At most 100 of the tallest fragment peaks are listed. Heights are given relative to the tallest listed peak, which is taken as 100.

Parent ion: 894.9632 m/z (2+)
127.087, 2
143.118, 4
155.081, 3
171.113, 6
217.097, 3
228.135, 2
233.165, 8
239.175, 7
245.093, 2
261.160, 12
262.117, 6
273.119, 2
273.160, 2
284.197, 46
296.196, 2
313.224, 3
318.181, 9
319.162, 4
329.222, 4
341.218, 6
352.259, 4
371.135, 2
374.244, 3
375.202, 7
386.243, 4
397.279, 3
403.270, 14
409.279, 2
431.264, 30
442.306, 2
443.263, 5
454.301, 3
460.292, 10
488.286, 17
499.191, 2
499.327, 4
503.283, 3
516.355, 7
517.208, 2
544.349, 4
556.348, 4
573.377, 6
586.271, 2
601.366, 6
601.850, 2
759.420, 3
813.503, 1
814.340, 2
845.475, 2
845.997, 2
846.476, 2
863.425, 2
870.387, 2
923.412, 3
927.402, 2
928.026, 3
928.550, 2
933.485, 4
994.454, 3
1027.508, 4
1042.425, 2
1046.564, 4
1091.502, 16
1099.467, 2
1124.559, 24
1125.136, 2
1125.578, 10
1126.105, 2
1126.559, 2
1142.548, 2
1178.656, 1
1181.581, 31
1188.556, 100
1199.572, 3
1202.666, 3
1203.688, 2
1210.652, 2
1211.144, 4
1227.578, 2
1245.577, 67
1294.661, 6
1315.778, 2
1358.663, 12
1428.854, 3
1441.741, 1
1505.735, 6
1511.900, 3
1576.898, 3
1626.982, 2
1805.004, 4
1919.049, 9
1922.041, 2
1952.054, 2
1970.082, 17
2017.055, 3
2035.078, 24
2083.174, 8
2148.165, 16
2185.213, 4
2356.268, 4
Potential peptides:
* GIIFLGPPAS[Formyl]SM[Oxidation]AALGDK (confidence 0.45)
* GIIFLGPPASS[Formyl]M[Oxidation]AALGDK (confidence 0.45)
Precursor neutral mass: 1787.912 Da
Assignments under the best match:
  319.162 y3
  503.283 y5
  923.412 y9
  994.454 y10
  1091.502 y11
  1188.556 y12
  1245.577 y13
  1358.663 y14
  1505.735 y15
  171.113 b2
  284.197 b3
  431.264 b4
  544.349 b5
  601.366 b6
  1027.508 y11-CH4SO
  1124.559 y12-CH4SO
  586.271 y12-NH3^2
  1181.581 y13-CH4SO
  1227.578 y13-H2O
  1294.661 y14-CH4SO
  143.118 a2
  403.270 a4
  516.355 a5
  573.377 a6
  127.087 GP-CO internal
  155.081 GP internal
  233.165 IF-CO internal
  261.160 IF internal
  318.181 FLG internal
  374.244 IIF internal

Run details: organism=Arabidopsis thaliana. Experimental condition: strain: Col-0; material: root; treatment: biotin 150 µM, 1 h; extract: streptavidin pull-down of biotinylated proteins. Peptides were generated by digestion with trypsin. MS/MS acquired on Q Exactive HF. Charge deconvolution was applied to those fragments whose charge was readable.